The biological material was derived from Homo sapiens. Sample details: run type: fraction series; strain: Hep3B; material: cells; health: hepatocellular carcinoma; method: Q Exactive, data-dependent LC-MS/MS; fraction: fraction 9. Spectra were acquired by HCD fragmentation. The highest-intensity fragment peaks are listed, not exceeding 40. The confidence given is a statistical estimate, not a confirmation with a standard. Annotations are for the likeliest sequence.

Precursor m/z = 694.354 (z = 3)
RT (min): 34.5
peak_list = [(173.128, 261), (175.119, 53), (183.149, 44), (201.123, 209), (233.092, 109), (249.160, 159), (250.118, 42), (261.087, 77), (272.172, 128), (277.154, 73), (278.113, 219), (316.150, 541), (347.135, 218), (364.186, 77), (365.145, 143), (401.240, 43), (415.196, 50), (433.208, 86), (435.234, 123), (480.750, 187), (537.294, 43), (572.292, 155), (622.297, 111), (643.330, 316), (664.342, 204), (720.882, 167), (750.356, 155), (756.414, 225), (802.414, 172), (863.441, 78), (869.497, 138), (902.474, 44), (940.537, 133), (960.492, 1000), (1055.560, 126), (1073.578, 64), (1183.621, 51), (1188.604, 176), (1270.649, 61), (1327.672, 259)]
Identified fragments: 175.119 (y1 +R); 272.172 (y2 +P); 435.234 (y3 +Y); 572.292 (y4 +H); 643.330 (y5 +A); 756.414 (y6 +I); 869.497 (y7 +L); 940.537 (y8 +A); 1055.560 (y9 +D); 1183.621 (y10 +Q); 1270.649 (y11 +S); 1327.672 (y12 +G); 664.342 (y12 2+); 720.882 (y13 2+ +I); 802.414 (y14 2+ +Y); 902.474 (y16 2+ +SI); 278.113 (b2 +YN); 365.145 (b3 +S); 261.087 (b2-NH3); 347.135 (b3-H2O); 250.118 (a2); 173.128 (internal-SI-CO); 201.123 (internal-SI); 249.160 (internal-IY-CO); 277.154 (internal-IY); 364.186 (internal-SIY)
Peptide call: YNSIYIGSQDALIAHYPR - secure, 99%
Modified residues: none
Molecular formula: C95H141N25O28
Calculated monoisotopic mass: 2080.0378 Da
Share of listed intensity explained: 59%
Bond coverage: 16 of 17
Observed mass: 2080.040 Da
Residues the ladder does not order: Y1-N2